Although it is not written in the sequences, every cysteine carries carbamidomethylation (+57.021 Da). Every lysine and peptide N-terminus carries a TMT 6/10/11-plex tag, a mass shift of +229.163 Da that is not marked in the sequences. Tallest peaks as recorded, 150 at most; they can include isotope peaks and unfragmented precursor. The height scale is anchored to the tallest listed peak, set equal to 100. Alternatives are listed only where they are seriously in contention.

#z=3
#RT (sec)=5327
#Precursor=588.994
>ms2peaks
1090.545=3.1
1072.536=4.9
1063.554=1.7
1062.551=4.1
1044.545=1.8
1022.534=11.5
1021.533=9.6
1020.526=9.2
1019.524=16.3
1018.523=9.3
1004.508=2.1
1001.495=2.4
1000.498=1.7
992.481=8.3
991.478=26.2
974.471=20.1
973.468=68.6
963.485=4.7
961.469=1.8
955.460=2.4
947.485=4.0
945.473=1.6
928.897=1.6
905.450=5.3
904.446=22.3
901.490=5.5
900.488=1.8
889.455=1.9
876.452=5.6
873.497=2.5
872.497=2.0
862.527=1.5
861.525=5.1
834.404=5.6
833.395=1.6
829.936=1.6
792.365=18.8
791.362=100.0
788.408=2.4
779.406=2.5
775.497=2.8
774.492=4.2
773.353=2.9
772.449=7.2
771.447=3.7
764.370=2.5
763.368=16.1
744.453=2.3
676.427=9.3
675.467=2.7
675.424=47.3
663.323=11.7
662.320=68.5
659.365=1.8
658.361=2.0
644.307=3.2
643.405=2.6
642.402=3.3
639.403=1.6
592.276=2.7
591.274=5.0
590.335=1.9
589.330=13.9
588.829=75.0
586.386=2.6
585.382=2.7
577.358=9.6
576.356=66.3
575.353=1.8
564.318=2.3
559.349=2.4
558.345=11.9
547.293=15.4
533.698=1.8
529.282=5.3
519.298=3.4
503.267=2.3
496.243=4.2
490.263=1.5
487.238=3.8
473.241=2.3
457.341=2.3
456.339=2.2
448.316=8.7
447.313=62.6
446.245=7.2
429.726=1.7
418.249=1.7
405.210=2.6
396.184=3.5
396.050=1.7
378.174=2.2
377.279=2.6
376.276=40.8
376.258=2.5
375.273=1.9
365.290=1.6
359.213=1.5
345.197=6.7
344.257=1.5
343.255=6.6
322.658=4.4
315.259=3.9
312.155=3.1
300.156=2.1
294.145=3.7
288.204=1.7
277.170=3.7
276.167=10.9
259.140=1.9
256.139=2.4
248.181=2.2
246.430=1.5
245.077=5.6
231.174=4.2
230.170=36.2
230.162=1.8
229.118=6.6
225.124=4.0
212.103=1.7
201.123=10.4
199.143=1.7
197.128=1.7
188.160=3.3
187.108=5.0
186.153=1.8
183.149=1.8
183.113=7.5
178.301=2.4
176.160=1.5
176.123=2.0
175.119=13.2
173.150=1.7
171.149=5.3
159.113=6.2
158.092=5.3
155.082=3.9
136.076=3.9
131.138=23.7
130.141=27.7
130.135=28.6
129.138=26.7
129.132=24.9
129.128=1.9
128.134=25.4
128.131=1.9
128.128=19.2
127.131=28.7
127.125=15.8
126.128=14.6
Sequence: DTTDELSVVEAK - secure, 99%
PTMs: only the fixed ones
Elemental formula: C70[13C]8H131N15[15N]2O28
Monoisotopic mass: 1763.9559 Da
Explained intensity: 74%
Cleavages seen: 11 of 11
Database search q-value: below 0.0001
Order taken from the database: none
Fragment matches: 376.276: y1, 447.313: y2, 576.356: y3, 675.424: y4, 774.492: y5, 861.525: y6, 345.197: b1, 446.245: b2, 547.293: b3, 662.320: b4, 791.362: b5, 904.446: b6, 991.478: b7, 1090.545: b8, 558.345: y3-H2O, 529.282: b3-H2O, 644.307: b4-H2O, 773.353: b5-H2O, 973.468: b7-H2O, 1072.536: b8-H2O, 418.249: a2, 519.298: a3, 763.368: a5, 876.452: a6, 963.485: a7, 1062.551: a8, 159.113: internal SV-CO, 171.149: internal VV-CO, 183.113: internal LS-H2O, 187.108: internal SV, 199.143: internal VV, 201.123: internal LS, 229.118: internal VE, 245.077: internal DE, 300.156: internal VEA, 230.170: intact tag, 126.128: reporter ion, 127.125: reporter ion, 127.131: reporter ion, 128.128: reporter ion, 128.131: reporter ion, 128.134: reporter ion, 129.128: reporter ion, 129.132: reporter ion, 129.138: reporter ion, 130.135: reporter ion, 130.141: reporter ion, 131.138: reporter ion, 231.174: intact tag isotope, 377.279: y1 isotope, 448.316: y2 isotope, 559.349: y3-H2O isotope, 577.358: y3 isotope, 663.323: b4 isotope, 676.427: y4 isotope, 764.370: a5 isotope, 775.497: y5 isotope, 792.365: b5 isotope, 862.527: y6 isotope, 905.450: b6 isotope, 974.471: b7-H2O isotope, 992.481: b7 isotope, 1063.554: a8 isotope
Likely also present: LLEGEETR, 2+, precursor 588.33. Ions: 175.119: y1, 276.167: y2, 405.210: y3, 456.339: b2, 585.382: b3, 591.274: y5, 642.402: b4, 771.447: b5, 833.395: y7, 900.488: b6

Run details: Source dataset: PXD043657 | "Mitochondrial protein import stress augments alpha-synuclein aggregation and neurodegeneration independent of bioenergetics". Organism: Mus musculus. Recorded for this sample: material: spinal cord, Triton X-100 insoluble fraction; extract: 0.5% Triton X-100 insoluble fraction. enzyme=trypsin. The measurements were made on Orbitrap Fusion Lumos.